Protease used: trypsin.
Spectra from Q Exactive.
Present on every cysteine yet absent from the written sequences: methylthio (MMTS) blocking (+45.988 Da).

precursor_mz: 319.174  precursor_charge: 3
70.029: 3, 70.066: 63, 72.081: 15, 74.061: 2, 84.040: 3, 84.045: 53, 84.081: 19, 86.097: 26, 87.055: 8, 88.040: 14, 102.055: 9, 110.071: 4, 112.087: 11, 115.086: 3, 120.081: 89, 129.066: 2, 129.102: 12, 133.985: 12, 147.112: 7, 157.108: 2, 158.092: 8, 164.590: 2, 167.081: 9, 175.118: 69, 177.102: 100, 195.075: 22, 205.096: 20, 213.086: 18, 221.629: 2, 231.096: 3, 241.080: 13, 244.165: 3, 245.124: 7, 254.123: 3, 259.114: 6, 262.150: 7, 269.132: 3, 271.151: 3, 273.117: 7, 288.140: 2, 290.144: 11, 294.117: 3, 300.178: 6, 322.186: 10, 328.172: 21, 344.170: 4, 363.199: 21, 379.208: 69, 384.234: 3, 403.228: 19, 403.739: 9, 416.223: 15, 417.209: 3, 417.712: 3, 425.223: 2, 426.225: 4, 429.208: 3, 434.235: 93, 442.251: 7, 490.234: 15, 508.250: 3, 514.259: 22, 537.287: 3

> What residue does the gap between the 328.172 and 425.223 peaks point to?
The interval measures 97.051 and matches proline (P), residue mass 97.053.

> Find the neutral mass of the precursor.
Neutral mass: 954.500 Da; formula: (m/z − 1.00728) × 3.

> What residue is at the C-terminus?
R (arginine).

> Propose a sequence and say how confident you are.
NRGPQIDR [99%]

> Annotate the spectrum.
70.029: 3 [unassigned], 70.066: 63 [imm P], 72.081: 15 [unassigned], 74.061: 2 [unassigned], 84.040: 3 [unassigned], 84.045: 53 [imm Q-NH3], 84.081: 19 [unassigned], 86.097: 26 [imm L/I], 87.055: 8 [a1], 88.040: 14 [imm D], 102.055: 9 [unassigned], 110.071: 4 [unassigned], 112.087: 11 [imm R-NH3], 115.086: 3 [unassigned], 120.081: 89 [unassigned], 129.066: 2 [unassigned], 129.102: 12 [unassigned], 133.985: 12 [unassigned], 147.112: 7 [unassigned], 157.108: 2 [y1-H2O], 158.092: 8 [y1-NH3], 164.590: 2 [b3²⁺], 167.081: 9 [unassigned], 175.118: 69 [y1], 177.102: 100 [unassigned], 195.075: 22 [unassigned], 205.096: 20 [unassigned], 213.086: 18 [unassigned], 221.629: 2 [unassigned], 231.096: 3 [unassigned], 241.080: 13 [unassigned], 244.165: 3 [unassigned], 245.124: 7 [unassigned], 254.123: 3 [b2-NH3], 259.114: 6 [unassigned], 262.150: 7 [unassigned], 269.132: 3 [unassigned], 271.151: 3 [b2], 273.117: 7 [y2-NH3], 288.140: 2 [unassigned], 290.144: 11 [y2], 294.117: 3 [unassigned], 300.178: 6 [a3], 322.186: 10 [unassigned], 328.172: 21 [b3], 344.170: 4 [unassigned], 363.199: 21 [unassigned], 379.208: 69 [unassigned], 384.234: 3 [unassigned], 403.228: 19 [y3], 403.739: 9 [unassigned], 416.223: 15 [unassigned], 417.209: 3 [unassigned], 417.712: 3 [unassigned], 425.223: 2 [b4], 426.225: 4 [unassigned], 429.208: 3 [unassigned], 434.235: 93 [unassigned], 442.251: 7 [unassigned], 490.234: 15 [unassigned], 508.250: 3 [unassigned], 514.259: 22 [y4-NH3], 537.287: 3 [unassigned]

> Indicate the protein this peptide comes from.
Protein YSC84 (YSC84, P32793), residues 319 to 326.

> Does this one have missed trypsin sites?
1 (after R2).

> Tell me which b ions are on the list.
b2, b3 and b4.